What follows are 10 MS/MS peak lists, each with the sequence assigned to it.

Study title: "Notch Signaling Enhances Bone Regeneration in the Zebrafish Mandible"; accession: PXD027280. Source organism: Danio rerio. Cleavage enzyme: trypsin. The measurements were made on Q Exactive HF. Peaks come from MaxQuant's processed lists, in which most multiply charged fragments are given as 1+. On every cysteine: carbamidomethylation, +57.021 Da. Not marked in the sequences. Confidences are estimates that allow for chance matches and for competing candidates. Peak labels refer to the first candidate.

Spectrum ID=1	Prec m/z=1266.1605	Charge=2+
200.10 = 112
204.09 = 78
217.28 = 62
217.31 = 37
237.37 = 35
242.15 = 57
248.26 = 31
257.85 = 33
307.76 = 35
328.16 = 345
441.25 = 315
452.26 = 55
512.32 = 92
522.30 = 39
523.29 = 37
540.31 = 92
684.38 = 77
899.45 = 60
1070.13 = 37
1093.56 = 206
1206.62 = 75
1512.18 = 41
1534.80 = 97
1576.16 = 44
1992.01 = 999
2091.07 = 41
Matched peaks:
- y10+, 1093.56
- y11+ +L, 1206.62
- y14+ +SQL, 1534.80
- y18+, 1992.01
- y19+ +V, 2091.07
- b2+ +AQ, 200.10
- b3+ +Q, 328.16
- b4+ +I, 441.25
- b5+ +V, 540.31
- b5-H2O+, 522.30
- b5-NH3+, 523.29
- a5+, 512.32
- internal QI, 242.15
First choice: AQQIVPCTVSQLLSAVQAEDVFK
Assignment confidence: 0.90

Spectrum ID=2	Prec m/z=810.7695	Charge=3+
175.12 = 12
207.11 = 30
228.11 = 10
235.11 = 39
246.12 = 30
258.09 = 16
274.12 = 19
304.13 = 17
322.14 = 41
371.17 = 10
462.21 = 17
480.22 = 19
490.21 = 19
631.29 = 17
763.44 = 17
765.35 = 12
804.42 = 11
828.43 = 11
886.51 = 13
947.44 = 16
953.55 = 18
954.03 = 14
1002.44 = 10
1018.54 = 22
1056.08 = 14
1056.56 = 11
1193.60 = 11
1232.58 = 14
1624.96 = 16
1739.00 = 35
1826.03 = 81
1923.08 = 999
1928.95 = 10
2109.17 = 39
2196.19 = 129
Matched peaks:
- y1+ +R, 175.12
- y8+, 886.51
- y13++, 763.44
- y14+ +V, 1624.96
- y15+ +N, 1739.00
- y16+ +S, 1826.03
- y17+ +P, 1923.08
- y18+ +W, 2109.17
- y19+ +S, 2196.19
- b2+ +YA, 235.11
- b3+ +S, 322.14
- b3-H2O+, 304.13
- b4-H2O+, 490.21
- a2+, 207.11
- internal SW-CO, 246.12
- internal SW, 274.12
- internal SWP, 371.17
First choice: YASWPSNVQELLRPTFPGVIR
Assignment confidence: 0.90

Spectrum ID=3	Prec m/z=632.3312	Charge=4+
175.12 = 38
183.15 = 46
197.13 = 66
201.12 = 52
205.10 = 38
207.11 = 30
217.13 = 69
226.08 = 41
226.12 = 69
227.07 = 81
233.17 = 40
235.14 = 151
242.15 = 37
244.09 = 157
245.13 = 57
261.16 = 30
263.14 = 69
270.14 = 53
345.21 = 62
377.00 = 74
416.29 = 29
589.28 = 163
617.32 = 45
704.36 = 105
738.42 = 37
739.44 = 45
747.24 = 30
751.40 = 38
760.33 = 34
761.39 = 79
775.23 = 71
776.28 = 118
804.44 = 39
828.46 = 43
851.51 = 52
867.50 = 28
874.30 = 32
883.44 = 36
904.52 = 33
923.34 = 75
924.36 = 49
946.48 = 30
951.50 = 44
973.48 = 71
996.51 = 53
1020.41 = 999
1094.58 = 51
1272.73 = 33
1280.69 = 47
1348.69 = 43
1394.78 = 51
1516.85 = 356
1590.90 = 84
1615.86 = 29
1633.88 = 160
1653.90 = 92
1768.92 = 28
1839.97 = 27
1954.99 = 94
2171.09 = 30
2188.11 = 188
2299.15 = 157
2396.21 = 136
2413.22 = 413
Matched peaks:
- y3+ +PTK, 345.21
- y10+, 1272.73
- y12+ +PF, 1516.85
- y13+ +H, 1653.90
- y14+ +D, 1768.92
- y15+ +A, 1839.97
- y18+ +SFN, 2188.11
- y20+ +PQ, 2413.22
- y18-NH3+, 2171.09
- y19-NH3+, 2299.15
- y20-NH3+, 2396.21
- a2+, 183.15
First choice: LPQSFNADHPFLFFIRHNPTK
Assignment confidence: 0.90

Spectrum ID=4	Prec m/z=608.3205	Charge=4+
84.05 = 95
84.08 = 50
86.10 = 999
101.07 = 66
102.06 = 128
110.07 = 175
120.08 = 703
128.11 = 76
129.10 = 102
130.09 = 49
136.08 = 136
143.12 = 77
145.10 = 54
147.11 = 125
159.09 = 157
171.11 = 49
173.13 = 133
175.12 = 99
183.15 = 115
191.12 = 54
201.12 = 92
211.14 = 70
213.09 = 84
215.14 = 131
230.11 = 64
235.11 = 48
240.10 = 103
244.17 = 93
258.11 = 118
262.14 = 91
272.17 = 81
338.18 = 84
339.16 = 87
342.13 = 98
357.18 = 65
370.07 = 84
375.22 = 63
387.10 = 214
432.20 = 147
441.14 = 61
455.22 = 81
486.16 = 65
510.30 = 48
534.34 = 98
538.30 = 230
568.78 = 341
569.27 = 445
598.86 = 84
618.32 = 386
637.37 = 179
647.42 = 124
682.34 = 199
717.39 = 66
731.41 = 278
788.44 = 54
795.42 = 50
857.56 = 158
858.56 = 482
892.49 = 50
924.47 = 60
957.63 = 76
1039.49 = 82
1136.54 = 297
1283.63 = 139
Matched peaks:
- y1+ +R, 175.12
- y2+ +P, 272.17
- y3+ +C, 432.20
- y4+ +H, 569.27
- y5+ +L, 682.34
- y6+ +L, 795.42
- y7+ +E, 924.47
- y8+ +D, 1039.49
- y9+ +P, 1136.54
- y9++, 568.78
- y10+ +F, 1283.63
- b2+ +VT, 201.12
- b5+ +SIH, 538.30
- b6+ +V, 637.37
- b9+ +PTG, 892.49
- a2+, 173.13
- a5+, 510.30
- internal GL-CO, 143.12
- internal GL, 171.11
- internal PD, 213.09
- internal SIH, 338.18
- internal PDE, 342.13
- internal PDEL, 455.22
- imm E-H2O, 84.05
- imm L/I, 86.10
- imm E, 102.06
- imm H, 110.07
- imm F, 120.08
First choice: VTSIHVPTGLAAFPDELLHCPR
Assignment confidence: 0.99

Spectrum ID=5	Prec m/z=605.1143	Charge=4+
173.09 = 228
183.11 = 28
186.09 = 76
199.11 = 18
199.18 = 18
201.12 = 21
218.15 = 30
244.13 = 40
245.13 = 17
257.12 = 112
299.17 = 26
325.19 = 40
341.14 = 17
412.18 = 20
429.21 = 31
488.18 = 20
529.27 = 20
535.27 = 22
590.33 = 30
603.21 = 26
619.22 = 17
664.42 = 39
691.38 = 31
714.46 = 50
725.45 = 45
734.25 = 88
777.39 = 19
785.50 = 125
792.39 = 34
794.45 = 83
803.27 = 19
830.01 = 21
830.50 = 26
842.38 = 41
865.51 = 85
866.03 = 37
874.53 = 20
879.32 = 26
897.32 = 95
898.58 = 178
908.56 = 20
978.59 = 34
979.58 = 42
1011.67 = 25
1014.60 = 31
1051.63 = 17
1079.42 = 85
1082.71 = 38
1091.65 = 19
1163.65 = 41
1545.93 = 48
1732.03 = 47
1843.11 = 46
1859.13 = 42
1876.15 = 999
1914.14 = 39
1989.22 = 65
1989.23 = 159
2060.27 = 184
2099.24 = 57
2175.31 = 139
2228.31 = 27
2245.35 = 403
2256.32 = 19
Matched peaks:
- y2+ +AK, 218.15
- y6+, 714.46
- y7+ +A, 785.50
- y8+ +L, 898.58
- y9+ +I, 1011.67
- y10+ +A, 1082.71
- y17+, 1876.15
- y18+ +L, 1989.23
- y19+ +A, 2060.27
- y20+++ +N, 725.45
- y21+ +A, 2245.35
- b2+ +TA, 173.09
- b3+ +A, 244.13
- b5+ +NA, 429.21
- y2-NH3+, 201.12
- y17-NH3+, 1859.13
- y21-NH3+, 2228.31
- b4-NH3+, 341.14
- b5-NH3+, 412.18
- b21-H2O++, 1091.65
- internal AN, 186.09
- internal AAN, 257.12
- internal NAL, 299.17
First choice: TAANALPVRVQVDAILALRNIAK
Assignment confidence: 0.99

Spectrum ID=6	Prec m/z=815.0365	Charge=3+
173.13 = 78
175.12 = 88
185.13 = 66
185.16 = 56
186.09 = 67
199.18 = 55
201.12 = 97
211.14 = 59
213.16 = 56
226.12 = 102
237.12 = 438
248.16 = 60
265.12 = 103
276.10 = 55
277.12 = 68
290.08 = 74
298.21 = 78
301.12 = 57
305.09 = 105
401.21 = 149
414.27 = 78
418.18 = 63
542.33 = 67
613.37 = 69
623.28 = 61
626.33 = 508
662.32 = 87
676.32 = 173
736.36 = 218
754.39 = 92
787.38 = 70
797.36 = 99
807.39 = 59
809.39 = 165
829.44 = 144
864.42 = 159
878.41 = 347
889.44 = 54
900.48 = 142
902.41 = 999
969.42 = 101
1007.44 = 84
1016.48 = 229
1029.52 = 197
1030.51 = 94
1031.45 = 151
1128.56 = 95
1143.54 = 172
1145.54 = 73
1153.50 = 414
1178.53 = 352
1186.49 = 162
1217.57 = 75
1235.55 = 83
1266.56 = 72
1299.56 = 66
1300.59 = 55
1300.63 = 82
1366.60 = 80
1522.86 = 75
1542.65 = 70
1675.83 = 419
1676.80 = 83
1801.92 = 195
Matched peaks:
- y1+ +R, 175.12
- y3+ +PE, 401.21
- y5+ +PQ, 626.33
- y6+ +Q, 754.39
- y8+ +DF, 1016.48
- b5+, 662.32
- b6+ +F, 809.39
- b7+ +C, 969.42
- b9+ +CG, 1186.49
- b10+ +L, 1299.56
- b12+ +QD, 1542.65
First choice: RVENYFCCGLQDFQPQPER
Assignment confidence: 0.99

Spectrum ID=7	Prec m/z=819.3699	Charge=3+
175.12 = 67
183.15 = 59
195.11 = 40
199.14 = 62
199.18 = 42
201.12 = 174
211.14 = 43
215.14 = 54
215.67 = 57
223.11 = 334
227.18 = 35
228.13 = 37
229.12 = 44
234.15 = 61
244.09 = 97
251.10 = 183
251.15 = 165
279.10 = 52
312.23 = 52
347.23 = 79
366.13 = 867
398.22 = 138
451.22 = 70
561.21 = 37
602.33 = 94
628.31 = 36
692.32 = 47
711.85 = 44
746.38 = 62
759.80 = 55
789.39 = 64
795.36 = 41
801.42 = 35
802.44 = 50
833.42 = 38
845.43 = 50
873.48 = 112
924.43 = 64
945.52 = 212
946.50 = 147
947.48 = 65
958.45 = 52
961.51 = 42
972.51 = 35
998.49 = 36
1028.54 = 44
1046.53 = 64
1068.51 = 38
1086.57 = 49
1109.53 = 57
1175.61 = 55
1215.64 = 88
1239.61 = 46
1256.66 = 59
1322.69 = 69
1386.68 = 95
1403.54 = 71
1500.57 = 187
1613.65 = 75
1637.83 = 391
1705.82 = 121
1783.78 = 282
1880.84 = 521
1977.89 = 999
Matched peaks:
- y2+ +SK, 234.15
- y3+ +I, 347.23
- y8+, 972.51
- y15+, 1783.78
- y16+ +P, 1880.84
- y17+ +P, 1977.89
- b2+ +SY, 251.10
- b3+ +D, 366.13
- a2+, 223.11
- internal IP-CO, 183.15
- internal PP, 195.11
- internal II-CO, 199.18
- internal SI, 201.12
- internal IP, 211.14
- internal II, 227.18
- internal DI, 229.12
- internal YD, 279.10
First choice: SYDIPPPSMDEDHDFYSIISK
Assignment confidence: 0.90

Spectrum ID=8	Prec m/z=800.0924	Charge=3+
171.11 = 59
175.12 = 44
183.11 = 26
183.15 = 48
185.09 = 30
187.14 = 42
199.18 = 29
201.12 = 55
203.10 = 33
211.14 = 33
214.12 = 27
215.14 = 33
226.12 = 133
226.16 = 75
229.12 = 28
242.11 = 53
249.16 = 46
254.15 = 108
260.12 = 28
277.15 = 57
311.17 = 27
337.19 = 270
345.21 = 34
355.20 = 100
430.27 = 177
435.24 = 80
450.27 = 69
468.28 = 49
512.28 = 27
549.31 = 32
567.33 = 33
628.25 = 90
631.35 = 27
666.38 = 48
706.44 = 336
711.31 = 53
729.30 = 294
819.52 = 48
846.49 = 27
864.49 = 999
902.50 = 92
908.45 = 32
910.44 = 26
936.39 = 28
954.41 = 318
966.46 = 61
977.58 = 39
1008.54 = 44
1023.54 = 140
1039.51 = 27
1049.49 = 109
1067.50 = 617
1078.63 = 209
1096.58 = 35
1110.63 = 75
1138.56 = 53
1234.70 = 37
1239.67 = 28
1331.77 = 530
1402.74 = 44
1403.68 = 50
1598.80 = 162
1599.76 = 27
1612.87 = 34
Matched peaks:
- y4+, 430.27
- y5+ +H, 567.33
- y8+ +PSL, 864.49
- y9+ +I, 977.58
- y10+ +T, 1078.63
- y13+ +PGV, 1331.77
- b6+, 729.30
- b8+ +PQ, 954.41
- b9+ +I, 1067.50
- y5-H2O+, 549.31
- y8-H2O+, 846.49
- b9-H2O+, 1049.49
- b13-H2O+, 1403.68
- a2+, 171.11
- a9+, 1039.51
- internal VT-H2O, 183.11
- internal LP-CO, 183.15
- internal PS, 185.09
- internal TI-CO, 187.14
- internal VT, 201.12
- internal LP, 211.14
- internal TI, 215.14
- internal PQ, 226.12
- internal PGV, 254.15
- internal PGVT, 355.20
- internal PGVTI, 468.28
- internal PSLHPV, 631.35
First choice: TPPCCLPQIPGVTIPSLHPVSK
Assignment confidence: 0.90

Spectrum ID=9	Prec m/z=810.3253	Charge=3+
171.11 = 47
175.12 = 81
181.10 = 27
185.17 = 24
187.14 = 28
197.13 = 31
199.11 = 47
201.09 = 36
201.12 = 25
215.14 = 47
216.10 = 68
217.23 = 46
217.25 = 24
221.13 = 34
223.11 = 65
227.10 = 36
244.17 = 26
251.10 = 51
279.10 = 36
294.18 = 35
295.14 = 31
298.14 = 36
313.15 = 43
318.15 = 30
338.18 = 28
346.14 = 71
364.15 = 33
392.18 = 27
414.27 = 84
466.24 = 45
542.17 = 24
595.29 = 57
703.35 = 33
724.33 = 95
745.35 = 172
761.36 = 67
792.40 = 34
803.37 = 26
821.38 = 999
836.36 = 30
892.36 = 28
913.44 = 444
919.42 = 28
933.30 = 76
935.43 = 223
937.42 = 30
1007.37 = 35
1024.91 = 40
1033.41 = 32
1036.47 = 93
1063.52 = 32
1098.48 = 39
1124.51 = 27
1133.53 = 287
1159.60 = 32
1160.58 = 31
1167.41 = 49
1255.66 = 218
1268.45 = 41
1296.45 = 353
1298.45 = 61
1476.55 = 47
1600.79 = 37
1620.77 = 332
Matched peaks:
- y1+ +R, 175.12
- y2+ +Y, 338.18
- y3+ +Q, 466.24
- y4+ +E, 595.29
- y4++, 298.14
- y5+ +E, 724.33
- y6+ +P, 821.38
- y7+ +N, 935.43
- y8+ +T, 1036.47
- y9+ +P, 1133.53
- y16++, 1033.41
- b2+ +[+42.0106]-AS, 201.09
- b3+ +Y, 364.15
- b7+, 892.36
- b8+ +D, 1007.37
- b9+ +C, 1167.41
- b10+ +E, 1296.45
- y6-H2O+, 803.37
- y16-NH3++, 1024.91
- b3-H2O+, 346.14
- b12-H2O+, 1476.55
- internal PT-CO, 171.11
- internal PT-H2O, 181.10
- internal PT, 199.11
- internal TN, 216.10
- internal SY-CO, 223.11
- internal EP, 227.10
- internal SY, 251.10
- internal PTN-H2O, 295.14
- internal PTN, 313.15
- internal EHDC, 542.17
First choice: [+42.0106]-ASYFDEHDCEPTNPEEQYR
Assignment confidence: 0.99

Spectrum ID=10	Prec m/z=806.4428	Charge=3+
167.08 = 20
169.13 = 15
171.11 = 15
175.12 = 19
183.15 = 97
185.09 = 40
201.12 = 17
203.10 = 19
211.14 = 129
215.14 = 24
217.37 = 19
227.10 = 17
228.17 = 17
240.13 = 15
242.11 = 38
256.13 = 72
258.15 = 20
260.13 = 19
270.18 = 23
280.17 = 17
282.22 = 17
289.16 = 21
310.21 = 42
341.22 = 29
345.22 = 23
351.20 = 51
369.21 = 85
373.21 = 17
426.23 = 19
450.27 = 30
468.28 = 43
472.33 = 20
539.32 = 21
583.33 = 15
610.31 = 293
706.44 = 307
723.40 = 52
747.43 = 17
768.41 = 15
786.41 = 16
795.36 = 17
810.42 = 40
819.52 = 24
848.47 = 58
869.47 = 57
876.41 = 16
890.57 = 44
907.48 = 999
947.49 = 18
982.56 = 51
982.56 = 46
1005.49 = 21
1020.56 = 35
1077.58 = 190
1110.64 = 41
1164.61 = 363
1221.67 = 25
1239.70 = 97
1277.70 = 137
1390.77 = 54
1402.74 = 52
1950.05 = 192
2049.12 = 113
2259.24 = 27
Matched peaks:
- y1+ +R, 175.12
- y3+ +GG, 289.16
- y6+ +PSH, 610.31
- y7+ +L, 723.40
- y8+ +S, 810.42
- y9+ +P, 907.48
- y10+ +L, 1020.56
- y11+ +G, 1077.58
- y12+ +S, 1164.61
- y13+ +I, 1277.70
- y14+ +L, 1390.77
- y20+, 1950.05
- y21+ +V, 2049.12
- y23+ +PL, 2259.24
- b3+ +SAP, 256.13
- b4+ +L, 369.21
- b5+ +V, 468.28
- b4-H2O+, 351.20
- b5-H2O+, 450.27
- a4+, 341.22
- internal PS-H2O, 167.08
- internal GL, 171.11
- internal PL-CO, 183.15
- internal PS, 185.09
- internal IS, 201.12
- internal TT, 203.10
- internal PL, 211.14
- internal VGT-H2O, 240.13
- internal VGT, 258.15
- internal LVG, 270.18
- internal PLV, 310.21
- internal PLVGTA, 539.32
First choice: SAPLVGTATTQLISGLPSLPSHGGR
Assignment confidence: 0.99